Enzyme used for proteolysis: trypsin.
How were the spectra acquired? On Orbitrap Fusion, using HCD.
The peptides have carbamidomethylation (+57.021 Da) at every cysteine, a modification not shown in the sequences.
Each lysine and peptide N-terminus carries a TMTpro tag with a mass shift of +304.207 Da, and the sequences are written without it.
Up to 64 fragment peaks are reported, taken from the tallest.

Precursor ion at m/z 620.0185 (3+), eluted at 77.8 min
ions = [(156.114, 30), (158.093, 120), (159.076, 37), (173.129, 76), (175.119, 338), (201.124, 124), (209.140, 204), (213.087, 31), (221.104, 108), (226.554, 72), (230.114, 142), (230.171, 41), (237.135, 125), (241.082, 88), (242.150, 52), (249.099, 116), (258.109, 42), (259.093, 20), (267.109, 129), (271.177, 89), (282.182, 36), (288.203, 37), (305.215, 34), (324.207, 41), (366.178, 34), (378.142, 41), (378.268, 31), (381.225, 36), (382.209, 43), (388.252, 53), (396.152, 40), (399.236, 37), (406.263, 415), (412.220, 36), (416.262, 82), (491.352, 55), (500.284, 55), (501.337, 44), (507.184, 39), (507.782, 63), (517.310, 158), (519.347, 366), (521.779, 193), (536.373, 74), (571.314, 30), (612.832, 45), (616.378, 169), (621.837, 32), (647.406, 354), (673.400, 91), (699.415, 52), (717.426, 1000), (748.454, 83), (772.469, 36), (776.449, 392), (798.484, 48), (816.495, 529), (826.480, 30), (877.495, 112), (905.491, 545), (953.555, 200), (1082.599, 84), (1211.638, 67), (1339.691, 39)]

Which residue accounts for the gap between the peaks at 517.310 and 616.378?
A residue mass of 99.068, that of valine (V), matches the observed gap of 99.068.

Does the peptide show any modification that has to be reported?
Modifications to report: none.

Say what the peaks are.
175.119 -> y1 | 288.203 -> y2 | 416.262 -> y3 | 517.310 -> y4 | 616.378 -> y5 | 717.426 -> y6 | 816.495 -> y7 | 953.555 -> y8 | 1082.599 -> y9 | 1211.638 -> y10 | 1339.691 -> y11 | 406.263 -> b1 | 519.347 -> b2 | 647.406 -> b3 | 776.449 -> b4 | 905.491 -> b5 | 521.779 -> b6^2 | 571.314 -> b7^2 | 621.837 -> b8^2 | 158.093 -> y1-NH3 | 271.177 -> y2-NH3 | 399.236 -> y3-NH3 | 500.284 -> y4-NH3 | 699.415 -> y6-H2O | 798.484 -> y7-H2O | 501.337 -> b2-H2O | 612.832 -> b8-H2O^2 | 378.268 -> a1 | 491.352 -> a2 | 748.454 -> a4 | 877.495 -> a5 | 173.129 -> int(VT-CO) | 201.124 -> int(VT) | 209.140 -> int(HV-CO) | 230.114 -> int(TQ) | 237.135 -> int(HV) | 241.082 -> int(EE-H2O) | 242.150 -> int(LQ) | 249.099 -> int(EH-H2O) | 258.109 -> int(QE) | 259.093 -> int(EE) | 267.109 -> int(EH) | 366.178 -> int(EHV) | 378.142 -> int(EEH-H2O) | 396.152 -> int(EEH) | 305.215 -> tag ion

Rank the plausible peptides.
TLQEEHVTVTQLR (confidence 99%)